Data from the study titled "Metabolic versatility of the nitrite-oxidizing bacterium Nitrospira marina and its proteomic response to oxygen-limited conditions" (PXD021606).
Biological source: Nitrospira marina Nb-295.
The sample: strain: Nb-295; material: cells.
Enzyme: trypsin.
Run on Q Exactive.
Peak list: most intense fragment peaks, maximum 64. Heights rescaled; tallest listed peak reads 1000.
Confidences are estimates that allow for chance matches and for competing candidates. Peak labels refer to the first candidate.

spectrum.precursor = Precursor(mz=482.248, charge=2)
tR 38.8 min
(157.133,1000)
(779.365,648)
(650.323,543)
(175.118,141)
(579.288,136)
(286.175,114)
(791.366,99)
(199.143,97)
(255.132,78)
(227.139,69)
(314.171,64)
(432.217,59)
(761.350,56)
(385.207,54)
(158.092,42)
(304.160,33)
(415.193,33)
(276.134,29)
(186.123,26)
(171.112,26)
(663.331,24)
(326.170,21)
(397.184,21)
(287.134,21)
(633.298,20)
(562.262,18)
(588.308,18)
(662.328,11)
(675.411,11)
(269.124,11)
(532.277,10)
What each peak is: [(175.118, "y1 +R"), (304.160, "y2 +E"), (432.217, "y3 +Q"), (579.288, "y4 +F"), (650.323, "y5 +A"), (779.365, "y6 +E"), (314.171, "b3 +AIE"), (385.207, "b4 +A"), (532.277, "b5 +F"), (158.092, "y1-NH3"), (287.134, "y2-NH3"), (415.193, "y3-NH3"), (562.262, "y4-NH3"), (633.298, "y5-NH3"), (761.350, "y6-H2O"), (157.133, "a2"), (286.175, "a3"), (276.134, "internal FQ")]
Candidate sequences:
- AIEAFQER, high, 99%
Molecular formula: C42H66N12O14
Monoisotopic mass: 962.4821 Da
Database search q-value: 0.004
Observed mass: 962.481 Da
Cleavage: one end was not made by the enzyme